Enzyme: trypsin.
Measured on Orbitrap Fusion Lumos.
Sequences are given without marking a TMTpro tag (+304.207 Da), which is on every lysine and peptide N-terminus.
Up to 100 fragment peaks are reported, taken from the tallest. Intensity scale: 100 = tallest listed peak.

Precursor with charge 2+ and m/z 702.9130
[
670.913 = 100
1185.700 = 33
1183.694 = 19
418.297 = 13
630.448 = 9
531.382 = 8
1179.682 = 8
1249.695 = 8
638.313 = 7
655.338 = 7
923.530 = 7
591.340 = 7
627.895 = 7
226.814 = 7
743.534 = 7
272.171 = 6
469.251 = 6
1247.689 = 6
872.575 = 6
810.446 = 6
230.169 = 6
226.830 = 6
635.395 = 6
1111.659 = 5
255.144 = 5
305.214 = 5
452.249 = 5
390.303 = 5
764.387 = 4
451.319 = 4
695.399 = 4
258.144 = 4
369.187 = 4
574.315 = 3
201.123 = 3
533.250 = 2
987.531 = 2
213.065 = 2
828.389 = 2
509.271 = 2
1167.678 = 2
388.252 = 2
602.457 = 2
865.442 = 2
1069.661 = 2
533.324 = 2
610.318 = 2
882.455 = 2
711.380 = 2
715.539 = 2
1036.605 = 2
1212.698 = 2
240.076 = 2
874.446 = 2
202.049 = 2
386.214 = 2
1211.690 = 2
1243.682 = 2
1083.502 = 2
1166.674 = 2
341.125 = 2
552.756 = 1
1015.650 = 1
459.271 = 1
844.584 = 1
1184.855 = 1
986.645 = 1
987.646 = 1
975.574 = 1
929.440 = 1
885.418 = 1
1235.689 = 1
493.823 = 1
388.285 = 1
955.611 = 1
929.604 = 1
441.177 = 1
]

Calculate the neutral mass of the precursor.
The neutral mass is 1403.811 Da, from (m/z − 1.00728) × 2.

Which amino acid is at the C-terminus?
It is arginine (R).

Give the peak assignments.
272.171 y2 +PR, 386.214 y3 +N, 533.250 y4 +M(+15.99), 874.446 y7 +VIE, 987.531 y8 +I, 418.297 b1 +L, 531.382 b2 +I, 630.448 b3 +V, 743.534 b4 +I, 872.575 b5 +E, 255.144 y2-NH3, 369.187 y3-NH3, 469.251 y4-CH4SO, 711.380 y6-CH4SO, 810.446 y7-CH4SO, 923.530 y8-CH4SO, 955.611 b6-CH4SO, 1069.661 b7-CH4SO, 1212.698 b8-H2O, 390.303 a1, 602.457 a3, 715.539 a4, 844.584 a5, 670.913 p-CH4SO++, 305.214 intact tag

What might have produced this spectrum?
LIVIEM(+15.99)NPR
Match confidence: 99%